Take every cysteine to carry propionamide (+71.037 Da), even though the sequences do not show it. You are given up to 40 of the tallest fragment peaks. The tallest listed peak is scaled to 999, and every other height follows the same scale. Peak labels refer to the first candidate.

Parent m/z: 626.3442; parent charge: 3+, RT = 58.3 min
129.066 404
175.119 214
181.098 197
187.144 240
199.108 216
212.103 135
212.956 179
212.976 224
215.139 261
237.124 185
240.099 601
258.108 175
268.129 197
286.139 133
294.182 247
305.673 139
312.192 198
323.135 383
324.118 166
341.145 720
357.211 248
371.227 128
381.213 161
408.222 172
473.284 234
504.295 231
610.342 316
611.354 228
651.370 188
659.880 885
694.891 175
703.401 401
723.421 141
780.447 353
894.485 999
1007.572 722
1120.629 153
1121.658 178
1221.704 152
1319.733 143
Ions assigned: y1 at 175.119 | internal PT-H2O at 181.098 | internal TL-CO at 187.144 | internal PT at 199.108 | internal TL at 215.139 | b2-H2O at 240.099 | b2 at 258.108 | internal SPT-H2O at 268.129 | internal SPT at 286.139 | internal PTI-H2O at 294.182 | y5^2 at 305.673 | internal PTI at 312.192 | b3-H2O at 341.145 | y4 at 473.284 | y9^2 at 504.295 | y5 at 610.342 | y11^2 at 611.354 | y12-NH3^2 at 651.370 | y12^2 at 659.880 | y13-NH3^2 at 694.891 | y13^2 at 703.401 | y6 at 723.421 | y7 at 780.447 | y8 at 894.485 | y9 at 1007.572 | y11 at 1221.704
Putative IDs:
* EQTLSPTIINGLHNIAR, 0.99
Theoretical neutral mass: 1876.0167 Da; Matched intensity: 75%; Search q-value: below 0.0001; Precursor neutral mass: 1876.011 Da; Order not fixed by the main ion series: E1-Q2, T3-L4, T7-I8, N14-A16

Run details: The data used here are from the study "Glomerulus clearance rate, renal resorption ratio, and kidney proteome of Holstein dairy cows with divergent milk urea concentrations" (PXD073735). Material from Bos taurus was analysed. Sample details: strain: German Holstein; material: kidney cortex and medulla; medium: total mixed ration, 15% crude protein. Protein digestion was performed with trypsin. Measured on Q Exactive HF.